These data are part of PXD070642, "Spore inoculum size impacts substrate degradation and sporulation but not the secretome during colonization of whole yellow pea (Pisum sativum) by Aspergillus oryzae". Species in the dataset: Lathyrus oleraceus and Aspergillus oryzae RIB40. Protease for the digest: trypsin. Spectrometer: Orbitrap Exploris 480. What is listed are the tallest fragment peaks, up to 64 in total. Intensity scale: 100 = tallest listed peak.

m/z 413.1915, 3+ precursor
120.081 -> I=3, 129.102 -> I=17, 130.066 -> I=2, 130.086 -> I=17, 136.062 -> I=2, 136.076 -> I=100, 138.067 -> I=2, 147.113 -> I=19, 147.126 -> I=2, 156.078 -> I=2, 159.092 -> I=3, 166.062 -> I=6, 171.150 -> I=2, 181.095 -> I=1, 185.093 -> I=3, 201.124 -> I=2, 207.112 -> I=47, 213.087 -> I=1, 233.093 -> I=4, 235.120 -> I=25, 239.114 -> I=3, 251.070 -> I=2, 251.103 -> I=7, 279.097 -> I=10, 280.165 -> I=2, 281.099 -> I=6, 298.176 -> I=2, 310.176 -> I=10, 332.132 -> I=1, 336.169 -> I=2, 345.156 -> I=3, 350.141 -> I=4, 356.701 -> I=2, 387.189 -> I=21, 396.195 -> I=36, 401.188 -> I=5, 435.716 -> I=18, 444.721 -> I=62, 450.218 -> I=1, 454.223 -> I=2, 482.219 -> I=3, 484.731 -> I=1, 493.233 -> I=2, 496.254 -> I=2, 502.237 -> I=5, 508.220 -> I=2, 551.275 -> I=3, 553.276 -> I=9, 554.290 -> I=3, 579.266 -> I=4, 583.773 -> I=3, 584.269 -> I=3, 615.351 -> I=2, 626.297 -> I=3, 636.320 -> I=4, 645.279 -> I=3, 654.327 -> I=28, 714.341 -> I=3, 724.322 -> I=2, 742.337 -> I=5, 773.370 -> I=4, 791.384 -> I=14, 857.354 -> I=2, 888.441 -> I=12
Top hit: AYDPHTGWYK (prob. 99%)
Calculated monoisotopic mass: 1236.5564 Da
Mass error: -3.0 ppm
Protein match: Fucose-specific lectin (fleA, Q2UNX8)
Protein's organism: Aspergillus oryzae
Residues whose order the peaks leave open: none
Labelled peaks:
| m/z | ion |
|---|---|
| 147.113 | y1 |
| 310.176 | y2 |
| 496.254 | y3 |
| 553.276 | y4 |
| 654.327 | y5 |
| 791.384 | y6 |
| 396.195 | y6(2+) |
| 888.441 | y7 |
| 444.721 | y7(2+) |
| 502.237 | y8(2+) |
| 583.773 | y9(2+) |
| 350.141 | b3 |
| 129.102 | y1-H2O |
| 130.086 | y1-NH3 |
| 636.320 | y5-H2O |
| 773.370 | y6-H2O |
| 387.189 | y6-H2O(2+) |
| 435.716 | y7-H2O(2+) |
| 493.233 | y8-H2O(2+) |
| 207.112 | a2 |
| 185.093 | int(DP-CO) |
| 213.087 | int(DP) |
| 235.120 | int(PH) |
| 239.114 | int(HT) |
| 251.103 | int(YD-CO) |
| 279.097 | int(YD) |
| 336.169 | int(PHT) |
| 345.156 | int(TGW) |
| 482.219 | int(HTGW) |
| 508.220 | int(TGWY) |
| 579.266 | int(PHTGW) |
| 742.337 | int(PHTGWY) |
| 136.076 | Y immonium |
| 159.092 | W immonium |